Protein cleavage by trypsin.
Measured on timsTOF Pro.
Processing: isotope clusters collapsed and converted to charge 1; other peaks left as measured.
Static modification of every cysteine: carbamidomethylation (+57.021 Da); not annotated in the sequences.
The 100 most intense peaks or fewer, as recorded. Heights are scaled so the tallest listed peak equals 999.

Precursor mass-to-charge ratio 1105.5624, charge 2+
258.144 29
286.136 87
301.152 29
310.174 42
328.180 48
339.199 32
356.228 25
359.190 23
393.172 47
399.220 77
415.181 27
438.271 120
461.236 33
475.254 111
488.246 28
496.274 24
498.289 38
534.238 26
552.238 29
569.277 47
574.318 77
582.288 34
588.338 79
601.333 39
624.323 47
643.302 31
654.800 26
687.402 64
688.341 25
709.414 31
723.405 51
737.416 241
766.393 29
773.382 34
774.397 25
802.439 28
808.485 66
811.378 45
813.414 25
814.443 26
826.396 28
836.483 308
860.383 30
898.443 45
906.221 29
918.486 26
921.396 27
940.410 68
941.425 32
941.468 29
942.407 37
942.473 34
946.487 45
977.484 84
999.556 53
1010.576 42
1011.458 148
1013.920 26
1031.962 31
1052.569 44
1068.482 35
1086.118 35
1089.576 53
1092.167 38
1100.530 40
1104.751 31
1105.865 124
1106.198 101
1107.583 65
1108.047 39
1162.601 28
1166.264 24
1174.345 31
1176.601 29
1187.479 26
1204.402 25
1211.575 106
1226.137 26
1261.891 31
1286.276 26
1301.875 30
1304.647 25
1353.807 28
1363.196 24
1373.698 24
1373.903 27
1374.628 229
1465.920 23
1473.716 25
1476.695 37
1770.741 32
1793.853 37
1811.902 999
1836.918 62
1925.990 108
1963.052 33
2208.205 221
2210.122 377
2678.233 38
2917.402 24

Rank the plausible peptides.
GDILPQLVYSLAEQNCVYK
Conf.: 0.99

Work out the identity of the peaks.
{"258.14": "a3", "286.14": "b3", "310.17": "y2", "339.20": "internal LPQ", "399.22": "b4", "438.27": "internal PQLV", "496.27": "b5", "552.24": "y4-NH3", "569.28": "y4", "601.33": "internal PQLVY", "624.32": "b6", "737.42": "b7", "808.49": "a8", "811.38": "y6", "836.48": "b8", "940.41": "y7", "999.56": "b9", "1011.46": "y8", "1211.58": "y10", "1374.63": "y11", "1473.72": "y12", "1793.85": "y15-H2O", "1811.90": "y15"}

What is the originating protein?
Sperm-associated antigen 6 (Spag6, Q3V0U9), residues 82 to 100.

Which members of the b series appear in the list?
b3, b4, b5, b6, b7, b8 and b9.